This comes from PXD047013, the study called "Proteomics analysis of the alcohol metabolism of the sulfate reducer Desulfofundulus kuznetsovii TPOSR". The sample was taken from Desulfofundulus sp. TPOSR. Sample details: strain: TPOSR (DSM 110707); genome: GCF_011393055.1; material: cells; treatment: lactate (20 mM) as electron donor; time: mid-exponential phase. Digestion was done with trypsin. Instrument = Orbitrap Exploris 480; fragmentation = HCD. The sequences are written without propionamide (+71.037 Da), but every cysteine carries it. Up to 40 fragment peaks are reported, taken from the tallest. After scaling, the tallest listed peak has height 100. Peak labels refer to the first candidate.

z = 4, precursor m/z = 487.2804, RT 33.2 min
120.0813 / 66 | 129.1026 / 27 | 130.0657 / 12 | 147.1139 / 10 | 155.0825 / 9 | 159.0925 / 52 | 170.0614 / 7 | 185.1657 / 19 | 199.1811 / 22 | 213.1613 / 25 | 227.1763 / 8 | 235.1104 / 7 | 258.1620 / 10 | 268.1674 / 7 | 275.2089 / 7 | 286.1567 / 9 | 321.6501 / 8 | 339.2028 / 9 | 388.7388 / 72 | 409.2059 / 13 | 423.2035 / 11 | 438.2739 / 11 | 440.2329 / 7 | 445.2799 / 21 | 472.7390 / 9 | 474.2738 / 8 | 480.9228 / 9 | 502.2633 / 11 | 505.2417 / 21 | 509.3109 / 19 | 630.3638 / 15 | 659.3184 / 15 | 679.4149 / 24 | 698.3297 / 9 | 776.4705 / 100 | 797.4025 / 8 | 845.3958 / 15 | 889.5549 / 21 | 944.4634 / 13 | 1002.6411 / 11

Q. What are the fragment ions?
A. 147.1139 is y1 +K, 275.2089 is y2 +K, 438.2739 is y3 +Y, 509.3109 is y4 +A, 679.4149 is y6 +GL, 776.4705 is y7 +P, 388.7388 is y7++, 889.5549 is y8 +L, 445.2799 is y8++, 1002.6411 is y9 +I, 505.2417 is b4, 659.3184 is b6 +PG, 845.3958 is b7 +W, 423.2035 is b7++, 944.4634 is b8 +V, 472.7390 is b8++, 129.1026 is y1-H2O, 321.6501 is b6-NH3++, 235.1104 is a2, 155.0825 is int. PG, 185.1657 is int. VI-CO, 199.1811 is int. IL-CO, 213.1613 is int. VI, 227.1763 is int. IL, 258.1620 is int. WV-CO, 268.1674 is int. LPG, 286.1567 is int. WV, 339.2028 is int. PGLA, 440.2329 is int. PGWV, 630.3638 is int. PGLAYK, 120.0813 is imm. F, 159.0925 is imm. W

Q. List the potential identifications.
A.
  FDKNPGWVILPGLAYKK - near certain

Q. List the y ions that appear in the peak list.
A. y1, y2, y3, y4, y6, y7, y8 and y9.

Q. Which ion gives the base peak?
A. The peak at m/z 776.4705 is assigned to y7, which represents the last 7 residues (PGLAYKK), charge 1+.

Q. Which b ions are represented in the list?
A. b4, b6, b7 and b8.